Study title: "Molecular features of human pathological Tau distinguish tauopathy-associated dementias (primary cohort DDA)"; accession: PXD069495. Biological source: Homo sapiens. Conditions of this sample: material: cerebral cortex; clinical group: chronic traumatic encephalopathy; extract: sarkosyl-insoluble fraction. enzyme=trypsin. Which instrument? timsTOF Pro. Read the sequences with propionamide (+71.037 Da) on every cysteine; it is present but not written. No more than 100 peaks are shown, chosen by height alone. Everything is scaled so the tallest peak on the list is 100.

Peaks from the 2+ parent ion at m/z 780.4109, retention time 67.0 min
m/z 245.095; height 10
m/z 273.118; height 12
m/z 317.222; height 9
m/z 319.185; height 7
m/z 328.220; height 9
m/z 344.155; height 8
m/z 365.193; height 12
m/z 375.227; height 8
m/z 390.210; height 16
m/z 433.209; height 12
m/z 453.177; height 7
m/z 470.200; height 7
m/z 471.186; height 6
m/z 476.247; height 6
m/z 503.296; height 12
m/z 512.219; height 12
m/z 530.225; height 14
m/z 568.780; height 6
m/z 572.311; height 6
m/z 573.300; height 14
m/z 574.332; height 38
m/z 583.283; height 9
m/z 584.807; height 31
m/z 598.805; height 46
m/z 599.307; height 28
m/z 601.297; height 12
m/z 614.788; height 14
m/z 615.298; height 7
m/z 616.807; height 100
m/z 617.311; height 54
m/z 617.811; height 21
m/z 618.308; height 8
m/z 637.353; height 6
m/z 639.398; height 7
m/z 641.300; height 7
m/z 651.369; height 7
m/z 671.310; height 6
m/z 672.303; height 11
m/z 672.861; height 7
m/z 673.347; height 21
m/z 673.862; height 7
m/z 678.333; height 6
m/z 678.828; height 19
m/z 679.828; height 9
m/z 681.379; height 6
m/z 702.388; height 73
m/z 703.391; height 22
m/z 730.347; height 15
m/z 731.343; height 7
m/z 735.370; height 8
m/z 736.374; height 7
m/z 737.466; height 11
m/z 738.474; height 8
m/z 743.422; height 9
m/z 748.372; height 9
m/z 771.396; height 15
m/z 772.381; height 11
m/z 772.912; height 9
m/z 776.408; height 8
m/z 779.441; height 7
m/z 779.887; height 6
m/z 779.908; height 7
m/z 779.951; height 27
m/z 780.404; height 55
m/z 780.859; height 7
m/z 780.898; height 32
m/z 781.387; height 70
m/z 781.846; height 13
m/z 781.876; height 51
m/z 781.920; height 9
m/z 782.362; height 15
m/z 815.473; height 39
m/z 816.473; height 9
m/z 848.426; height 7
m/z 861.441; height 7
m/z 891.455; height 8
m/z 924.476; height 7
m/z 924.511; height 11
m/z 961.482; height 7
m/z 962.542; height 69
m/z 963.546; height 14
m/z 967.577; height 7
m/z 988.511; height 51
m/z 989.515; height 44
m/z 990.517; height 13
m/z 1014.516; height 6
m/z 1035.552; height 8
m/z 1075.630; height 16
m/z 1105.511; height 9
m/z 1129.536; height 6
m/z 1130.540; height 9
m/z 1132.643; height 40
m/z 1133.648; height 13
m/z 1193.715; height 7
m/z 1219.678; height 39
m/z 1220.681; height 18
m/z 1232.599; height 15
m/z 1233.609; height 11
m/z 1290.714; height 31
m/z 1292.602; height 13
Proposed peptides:
1) TLLPM(+15.99)PGVM(+15.99)VGDIGK (90%)
Modified residues: oxidation on M5 and oxidation on M9 | Theoretical neutral mass: 1558.8099 Da | Mass error: -1.7 ppm | Share of listed intensity explained: 25% | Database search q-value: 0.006 | Protein match: Peroxisomal acyl-coenzyme A oxidase 3 (ACOX3, O15254) | Location: 235-249 | Observed mass: 1558.807 Da | Order not shown by the fragments: T1-L2, P4-M5, G7-V8, M9-D12, I13-K15
Explained peaks:
  317.222 y3
  328.220 b3
  572.311 b5
  584.807 y12-CH4SO++
  616.807 y12++
  617.311 y12++ iso1
  617.811 y12++ iso2
  618.308 y12++ iso3
  673.347 y13++
  735.370 y7
  736.374 y7 iso1
  891.455 y9
  924.511 y10-CH4SO
  988.511 y10
  989.515 y10 iso1
  990.517 y10 iso2
  1232.599 y12
  1233.609 y12 iso1